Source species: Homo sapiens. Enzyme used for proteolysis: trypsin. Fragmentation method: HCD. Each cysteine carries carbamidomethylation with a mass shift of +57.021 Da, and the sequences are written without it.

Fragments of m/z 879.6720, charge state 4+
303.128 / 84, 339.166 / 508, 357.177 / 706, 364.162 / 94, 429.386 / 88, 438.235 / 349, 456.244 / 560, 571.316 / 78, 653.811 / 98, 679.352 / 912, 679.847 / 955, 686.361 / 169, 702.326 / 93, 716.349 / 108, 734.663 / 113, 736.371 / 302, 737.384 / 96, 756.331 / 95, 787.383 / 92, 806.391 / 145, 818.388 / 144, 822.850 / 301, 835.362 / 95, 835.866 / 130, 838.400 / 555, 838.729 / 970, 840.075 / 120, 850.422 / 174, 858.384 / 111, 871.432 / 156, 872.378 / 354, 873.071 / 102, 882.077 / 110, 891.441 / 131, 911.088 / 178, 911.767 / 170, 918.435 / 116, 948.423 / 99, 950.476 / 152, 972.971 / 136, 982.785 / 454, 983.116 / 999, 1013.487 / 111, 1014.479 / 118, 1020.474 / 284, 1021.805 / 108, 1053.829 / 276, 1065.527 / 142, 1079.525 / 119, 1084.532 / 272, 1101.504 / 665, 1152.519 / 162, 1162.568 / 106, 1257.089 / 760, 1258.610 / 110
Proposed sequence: EVQVLSQSMPLTPHQAVPSGERPYMCVECGK selected as M+1
Match confidence: highly likely
Modified residues: only the fixed ones; Formula: C149H240N42O48S4; Matched intensity: 53%; Observed mass: 3514.659 Da (M+1 peak); Order not shown by the fragments: E1-Q3, S6-Q7, P10-T12, H14-V17, P18-E28, C29-K31
Annotation: 303.128 internal SQS, 339.166 b3-H2O, 357.177 b3, 364.162 y3, 438.235 b4-H2O, 456.244 b4, 702.326 y18+++, 734.663 y19+++, 835.362 y14++, 835.866 y14++ isotope, 838.400 y22+++, 838.729 y22+++ isotope, 882.077 y23+++, 911.088 y24+++, 982.785 y26+++, 983.116 y26+++ isotope, 1020.474 y27+++, 1101.504 y19++, 1257.089 y22++